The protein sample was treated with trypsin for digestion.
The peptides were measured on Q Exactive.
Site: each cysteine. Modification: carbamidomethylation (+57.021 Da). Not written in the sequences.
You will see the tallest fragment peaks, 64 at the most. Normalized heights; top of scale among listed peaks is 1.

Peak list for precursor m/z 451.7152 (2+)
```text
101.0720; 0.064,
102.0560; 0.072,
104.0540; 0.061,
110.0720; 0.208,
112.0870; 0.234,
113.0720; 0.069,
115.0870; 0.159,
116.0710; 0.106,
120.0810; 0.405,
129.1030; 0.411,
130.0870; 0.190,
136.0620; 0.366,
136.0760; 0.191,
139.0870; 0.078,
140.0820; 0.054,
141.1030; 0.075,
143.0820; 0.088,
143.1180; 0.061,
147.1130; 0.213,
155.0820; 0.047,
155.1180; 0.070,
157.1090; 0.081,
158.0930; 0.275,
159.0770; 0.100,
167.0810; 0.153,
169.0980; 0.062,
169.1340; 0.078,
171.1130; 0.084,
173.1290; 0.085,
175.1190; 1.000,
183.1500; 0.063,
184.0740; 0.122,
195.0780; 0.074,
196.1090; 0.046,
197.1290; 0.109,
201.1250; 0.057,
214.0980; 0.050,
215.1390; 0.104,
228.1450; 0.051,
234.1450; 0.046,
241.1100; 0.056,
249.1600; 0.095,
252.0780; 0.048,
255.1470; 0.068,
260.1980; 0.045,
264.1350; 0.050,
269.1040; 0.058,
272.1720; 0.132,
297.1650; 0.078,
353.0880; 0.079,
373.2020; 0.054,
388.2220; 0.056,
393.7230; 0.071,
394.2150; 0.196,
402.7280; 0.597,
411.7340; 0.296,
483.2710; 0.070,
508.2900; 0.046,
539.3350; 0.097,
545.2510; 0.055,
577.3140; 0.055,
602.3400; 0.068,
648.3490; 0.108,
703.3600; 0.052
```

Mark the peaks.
{"y1": 175.1190, "y4": 508.2900, "b2": 228.1450, "y1-H2O": 157.1090, "y1-NH3": 158.0930, "y5-H3PO4": 577.3140, "y6-H3PO4": 648.3490, "b3-H3PO4": 297.1650, "b5-H3PO4": 483.2710, "parent-H3PO4²⁺": 402.7280, "imm R-NH3": 112.0870, "imm F": 120.0810}

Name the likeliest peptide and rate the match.
RAS(ph)VSFR [confident]

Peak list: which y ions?
y1 and y4.

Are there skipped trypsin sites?
Missed cleavage count: 1; located after R1.

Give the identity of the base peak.
Identity of m/z 175.1190: y1 - the last residue (R), charge 1+.